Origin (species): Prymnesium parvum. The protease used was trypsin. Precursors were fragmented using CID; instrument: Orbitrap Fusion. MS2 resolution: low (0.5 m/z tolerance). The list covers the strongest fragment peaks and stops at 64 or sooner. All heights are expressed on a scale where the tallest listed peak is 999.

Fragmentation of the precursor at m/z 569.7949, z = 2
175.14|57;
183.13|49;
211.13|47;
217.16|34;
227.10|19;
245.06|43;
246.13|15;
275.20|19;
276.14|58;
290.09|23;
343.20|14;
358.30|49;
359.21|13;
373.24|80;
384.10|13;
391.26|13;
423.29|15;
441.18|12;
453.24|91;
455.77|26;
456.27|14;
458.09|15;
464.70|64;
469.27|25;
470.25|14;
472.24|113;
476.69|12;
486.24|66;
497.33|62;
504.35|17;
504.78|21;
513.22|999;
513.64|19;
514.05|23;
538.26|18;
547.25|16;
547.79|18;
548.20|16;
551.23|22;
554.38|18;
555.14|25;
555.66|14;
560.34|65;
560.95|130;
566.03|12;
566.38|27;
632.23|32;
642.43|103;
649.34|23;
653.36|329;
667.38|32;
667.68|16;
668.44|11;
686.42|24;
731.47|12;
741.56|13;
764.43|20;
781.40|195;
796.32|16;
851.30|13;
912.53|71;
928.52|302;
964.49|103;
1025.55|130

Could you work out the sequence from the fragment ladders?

The precursor at m/z 569.7949, charge 2+, has a neutral mass of 1137.575 Da.

y ions in order from the C-terminus, measured from water plus a proton (19.018):
y1 175.14: +156.12 = R
y2 290.09: +114.95 = D
y3 453.24: +163.15 = Y
y4 566.38: +113.14 = L/I
y5 653.36: +86.98 = S
y6 781.40: +128.04 = K/Q
y7 928.52: +147.12 = F
y8 1025.55: +97.03 = P
Spacing between the final y ion and MH+: 113.03 = L/I

With a proton (1.007) as the starting point, the b ladder from the N-terminus reads:
b2 211.13: +210.12 = tentatively L/I + P, order unknown
b3 358.30: +147.17 = F
b4 486.24: +127.94 = K/Q
b6 686.42: +200.18 = tentatively A + E, or L/I + S, or T + V, order unknown
b8 964.49: +278.07 = tentatively D + Y, or F + M, or M + M(+15.99), order unknown
How far from the last b ion to MH+ minus water? 156.08 = R

The matched peptide reads IPFQSIYDR and has a calculated mass of 1137.582 Da. Caveat: nothing in these steps tells L from I or K from Q.

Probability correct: 0.99
Peak identities: {"175.14": "y1", "290.09": "y2", "453.24": "y3", "566.38": "y4", "653.36": "y5", "781.40": "y6", "928.52": "y7", "464.70": "y7++", "1025.55": "y8", "513.22": "y8++", "211.13": "b2", "358.30": "b3", "486.24": "b4", "686.42": "b6", "964.49": "b8", "455.77": "y7-H2O++", "469.27": "b4-NH3", "183.13": "a2", "560.95": "precursor-H2O++", "359.21": "b3 iso1"}